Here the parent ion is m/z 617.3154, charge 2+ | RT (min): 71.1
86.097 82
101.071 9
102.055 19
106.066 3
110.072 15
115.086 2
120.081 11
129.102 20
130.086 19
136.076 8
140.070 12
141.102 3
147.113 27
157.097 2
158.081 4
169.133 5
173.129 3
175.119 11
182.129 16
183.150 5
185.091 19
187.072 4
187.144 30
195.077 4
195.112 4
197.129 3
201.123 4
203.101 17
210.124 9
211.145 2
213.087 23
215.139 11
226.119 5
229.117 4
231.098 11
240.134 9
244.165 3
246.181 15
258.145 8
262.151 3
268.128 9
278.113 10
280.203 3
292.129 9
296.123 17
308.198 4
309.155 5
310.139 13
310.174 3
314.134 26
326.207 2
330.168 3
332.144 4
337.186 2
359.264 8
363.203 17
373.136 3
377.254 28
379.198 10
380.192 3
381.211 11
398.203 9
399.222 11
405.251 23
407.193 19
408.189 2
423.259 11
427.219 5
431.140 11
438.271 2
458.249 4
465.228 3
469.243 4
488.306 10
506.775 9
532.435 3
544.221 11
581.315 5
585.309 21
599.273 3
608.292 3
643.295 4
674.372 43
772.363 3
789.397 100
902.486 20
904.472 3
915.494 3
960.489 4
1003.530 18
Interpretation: ETTIDGEELVK (99%)
Modified residues: none
Molecular formula: C52H88N12O22
Theoretical neutral mass: 1232.6136 Da
Precursor mass error: +2.1 ppm
Intensity explained: 52%
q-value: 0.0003
From protein: Kinesin-like protein KIF11 (KIF11, P52732)
Residues: 247-257
Residues whose order the peaks leave open: E1-T2, G6-E7
What each peak is:
  147.11 y1 +K
  246.18 y2 +V
  359.26 y3 +L
  488.31 y4 +E
  674.37 y6 +GE
  789.40 y7 +D
  902.49 y8 +I
  1003.53 y9 +T
  231.10 b2 +ET
  332.14 b3 +T
  129.10 y1-H2O
  130.09 y1-NH3
  213.09 b2-H2O
  314.13 b3-H2O
  427.22 b4-H2O
  102.06 a1
  203.10 a2
  187.07 internal GE
  187.14 internal TI-CO
  197.13 internal TI-H2O
  201.12 internal ID-CO
  215.14 internal TI
  229.12 internal ID
  330.17 internal TID
  431.14 internal DGEE
  86.10 immonium L/I

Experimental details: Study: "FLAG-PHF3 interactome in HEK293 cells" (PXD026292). The specimen is from Homo sapiens. The sample: strain: HEK293T; material: cells (anti-FLAG immunoprecipitate); time: 48 h after transfection; extract: glycine eluate, trypsin digest. Digestion protease: trypsin. The fragmentation method was HCD, and the measurements were made on Q Exactive.